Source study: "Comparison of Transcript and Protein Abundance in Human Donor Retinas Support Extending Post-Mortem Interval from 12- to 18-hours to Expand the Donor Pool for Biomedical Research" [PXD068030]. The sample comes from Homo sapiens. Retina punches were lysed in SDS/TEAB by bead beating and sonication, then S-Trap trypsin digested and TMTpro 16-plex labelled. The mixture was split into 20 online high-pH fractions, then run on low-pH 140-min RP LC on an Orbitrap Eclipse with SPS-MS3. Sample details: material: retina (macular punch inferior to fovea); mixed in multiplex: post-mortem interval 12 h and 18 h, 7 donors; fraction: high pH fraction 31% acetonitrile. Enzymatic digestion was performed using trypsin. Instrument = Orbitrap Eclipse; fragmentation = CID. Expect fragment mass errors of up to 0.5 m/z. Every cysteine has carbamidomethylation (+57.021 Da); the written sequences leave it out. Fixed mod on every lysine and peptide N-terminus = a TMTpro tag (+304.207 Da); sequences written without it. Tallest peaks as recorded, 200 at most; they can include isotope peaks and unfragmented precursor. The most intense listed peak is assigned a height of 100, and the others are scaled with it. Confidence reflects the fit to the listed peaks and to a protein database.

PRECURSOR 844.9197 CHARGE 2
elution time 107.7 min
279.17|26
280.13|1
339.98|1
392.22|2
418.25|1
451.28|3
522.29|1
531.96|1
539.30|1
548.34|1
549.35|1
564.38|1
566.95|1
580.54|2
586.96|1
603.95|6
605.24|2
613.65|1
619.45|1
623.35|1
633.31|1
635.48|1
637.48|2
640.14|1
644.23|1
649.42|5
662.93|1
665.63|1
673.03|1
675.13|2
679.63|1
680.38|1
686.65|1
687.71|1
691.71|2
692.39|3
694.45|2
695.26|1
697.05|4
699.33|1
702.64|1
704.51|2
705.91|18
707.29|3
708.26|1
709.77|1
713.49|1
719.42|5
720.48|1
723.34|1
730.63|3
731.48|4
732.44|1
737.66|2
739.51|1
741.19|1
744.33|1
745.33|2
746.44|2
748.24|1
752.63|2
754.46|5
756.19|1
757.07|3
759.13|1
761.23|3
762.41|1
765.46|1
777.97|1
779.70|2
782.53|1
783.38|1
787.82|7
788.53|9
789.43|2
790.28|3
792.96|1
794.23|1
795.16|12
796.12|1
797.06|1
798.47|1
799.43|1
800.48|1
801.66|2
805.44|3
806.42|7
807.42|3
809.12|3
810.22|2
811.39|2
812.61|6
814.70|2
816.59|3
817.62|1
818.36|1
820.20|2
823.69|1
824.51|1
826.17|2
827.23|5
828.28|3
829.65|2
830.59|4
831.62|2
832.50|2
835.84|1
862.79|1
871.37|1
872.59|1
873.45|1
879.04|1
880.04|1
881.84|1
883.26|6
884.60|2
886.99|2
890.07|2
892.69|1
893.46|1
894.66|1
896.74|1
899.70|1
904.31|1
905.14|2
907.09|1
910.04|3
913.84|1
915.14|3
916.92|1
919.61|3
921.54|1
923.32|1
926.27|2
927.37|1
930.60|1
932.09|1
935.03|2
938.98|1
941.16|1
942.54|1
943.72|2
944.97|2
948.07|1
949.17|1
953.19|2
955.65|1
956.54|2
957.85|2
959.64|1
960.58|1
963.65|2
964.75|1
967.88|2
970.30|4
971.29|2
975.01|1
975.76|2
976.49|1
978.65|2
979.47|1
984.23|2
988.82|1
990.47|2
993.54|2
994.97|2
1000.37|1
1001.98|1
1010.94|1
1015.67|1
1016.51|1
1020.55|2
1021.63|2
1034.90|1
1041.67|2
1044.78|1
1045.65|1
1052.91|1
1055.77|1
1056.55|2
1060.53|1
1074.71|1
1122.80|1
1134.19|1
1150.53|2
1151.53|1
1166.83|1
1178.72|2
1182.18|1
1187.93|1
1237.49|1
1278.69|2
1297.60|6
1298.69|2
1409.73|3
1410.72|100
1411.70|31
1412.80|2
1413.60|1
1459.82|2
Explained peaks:
y2 279.17
b3 719.42
b3 isotope 720.48
b4-H2O 788.53
b4-H2O isotope 789.43
b4 806.42
b4 isotope 807.42
b8 1297.60
b8 isotope 1298.69
b9 1410.72
b9 isotope 1411.70
Sequence: LDWSPSCFLPY
Match confidence: 99%
Matched intensity: 35% | Bond coverage: 4 of 10 | Protein: Protein PTHB1 (BBS9, Q3SYG4) | Position in protein: 283-293 | Taxon: Homo sapiens | Observed mass: 1687.825 Da